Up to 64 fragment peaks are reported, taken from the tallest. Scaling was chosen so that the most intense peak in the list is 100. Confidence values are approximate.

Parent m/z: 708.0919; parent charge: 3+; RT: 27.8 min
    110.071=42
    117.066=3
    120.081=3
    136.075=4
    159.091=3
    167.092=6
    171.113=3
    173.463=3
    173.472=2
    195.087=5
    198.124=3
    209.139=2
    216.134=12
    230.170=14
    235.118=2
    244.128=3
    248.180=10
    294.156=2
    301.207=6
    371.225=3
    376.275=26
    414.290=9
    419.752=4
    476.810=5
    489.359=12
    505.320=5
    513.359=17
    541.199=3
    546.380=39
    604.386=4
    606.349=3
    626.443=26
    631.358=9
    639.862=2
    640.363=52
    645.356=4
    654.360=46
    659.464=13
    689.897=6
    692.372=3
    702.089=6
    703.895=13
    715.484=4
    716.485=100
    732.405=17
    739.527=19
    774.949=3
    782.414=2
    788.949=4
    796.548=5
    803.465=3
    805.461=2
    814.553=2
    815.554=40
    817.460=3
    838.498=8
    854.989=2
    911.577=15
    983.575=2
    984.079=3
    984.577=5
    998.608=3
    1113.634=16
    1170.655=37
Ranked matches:
1. (+229.16)-AIVLIGDSDGHVGLGIK(+229.16) (0.99)
Elemental formula: C90[13C]8H166N22[15N]2O27
Error: -1.2 ppm
Share of listed intensity explained: 77%
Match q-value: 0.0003
From protein: Small ribosomal subunit protein uS5 (CTHT_0047910, G0SAV4)
Residues: 108-124
Neutral mass: 2121.254 Da
Order taken from the database: none
Fragment matches: 110.071 is imm H | 167.092 is int(GH-CO) | 171.113 is int(IG) | 195.087 is int(GH) | 230.170 is whole tag | 294.156 is int(GHV) | 301.207 is b1 | 376.275 is y1 | 414.290 is b2 | 476.810 is y7^2+ | 489.359 is y2 | 505.320 is y8^2+ | 513.359 is b3 | 546.380 is y3 | 606.349 is y10^2+ | 626.443 is b4 | 645.356 is b11-H2O^2+ | 654.360 is b11^2+ | 659.464 is y4 | 692.372 is y12^2+ | 702.089 is parent-H2O^3+ | 703.895 is b12^2+ | 716.485 is y5 | 732.405 is b13^2+ | 739.527 is b5 | 788.949 is b14^2+ | 796.548 is b6 | 805.461 is y14^2+ | 815.554 is y6 | 817.460 is b15^2+ | 854.989 is y15^2+ | 911.577 is b7 | 998.608 is b8 | 1113.634 is b9 | 1170.655 is b10

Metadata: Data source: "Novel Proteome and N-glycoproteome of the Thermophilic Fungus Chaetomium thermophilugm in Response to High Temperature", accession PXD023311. Organism(s): Thermochaetoides thermophila. Sample details: strain: CGMCC 3.17990; material: mycelium; medium: CCM medium; time: 3 days growth; temperature: 30, 50 and 55 °C mixed in one TMT set; fraction: 12. The protease here was trypsin. How were the spectra acquired? On Q Exactive Plus, using HCD.